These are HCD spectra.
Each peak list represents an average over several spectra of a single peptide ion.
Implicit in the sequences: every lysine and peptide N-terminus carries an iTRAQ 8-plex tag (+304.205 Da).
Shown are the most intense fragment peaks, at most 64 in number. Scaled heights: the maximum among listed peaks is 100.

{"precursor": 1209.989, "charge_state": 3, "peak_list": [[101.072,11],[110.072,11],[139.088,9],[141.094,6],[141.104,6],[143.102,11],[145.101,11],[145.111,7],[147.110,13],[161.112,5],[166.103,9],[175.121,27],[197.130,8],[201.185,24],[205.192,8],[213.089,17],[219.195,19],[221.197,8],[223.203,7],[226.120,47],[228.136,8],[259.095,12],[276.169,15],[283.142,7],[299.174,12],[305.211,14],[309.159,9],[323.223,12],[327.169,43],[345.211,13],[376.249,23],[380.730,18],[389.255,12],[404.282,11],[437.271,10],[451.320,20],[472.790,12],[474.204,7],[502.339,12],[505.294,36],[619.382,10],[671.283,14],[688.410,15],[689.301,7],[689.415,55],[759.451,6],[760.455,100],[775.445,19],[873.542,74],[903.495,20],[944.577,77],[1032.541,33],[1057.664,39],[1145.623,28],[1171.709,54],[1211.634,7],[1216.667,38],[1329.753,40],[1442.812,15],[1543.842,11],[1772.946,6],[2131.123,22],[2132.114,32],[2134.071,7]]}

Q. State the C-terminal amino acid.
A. Arginine (R)

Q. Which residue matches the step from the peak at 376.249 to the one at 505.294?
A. The gap is 129.045, which matches glutamate (E), residue mass 129.043.

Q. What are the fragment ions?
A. 101.072 [immonium Q]; 175.121 [y1]; 213.089 [internal PD]; 226.120 [internal PQ]; 228.136 [internal LN]; 276.169 [y2]; 299.174 [internal ALN]; 305.211 [cleaved tag]; 309.159 [internal PQT-H2O]; 327.169 [internal PQT]; 376.249 [b1]; 389.255 [y3]; 474.204 [internal PDFN]; 502.339 [y4]; 505.294 [b2]; 688.410 [y6]; 689.301 [internal PDFNNT]; 689.415 [b4]; 760.455 [b5]; 775.445 [y7]; 873.542 [b6]; 903.495 [y8]; 944.577 [b7]; 1032.541 [y9]; 1057.664 [b8]; 1145.623 [y10]; 1171.709 [b9]; 1216.667 [y11]; 1329.753 [y12]; 1442.812 [y13]; 2131.123 [y19]; 2132.114 [y19 M+1]

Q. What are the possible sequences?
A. AEIAAIALNPQTPDFNNTILALEQSGELLTR
Conf.: 99%

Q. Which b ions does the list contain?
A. b1, b2, b4, b5, b6, b7, b8 and b9.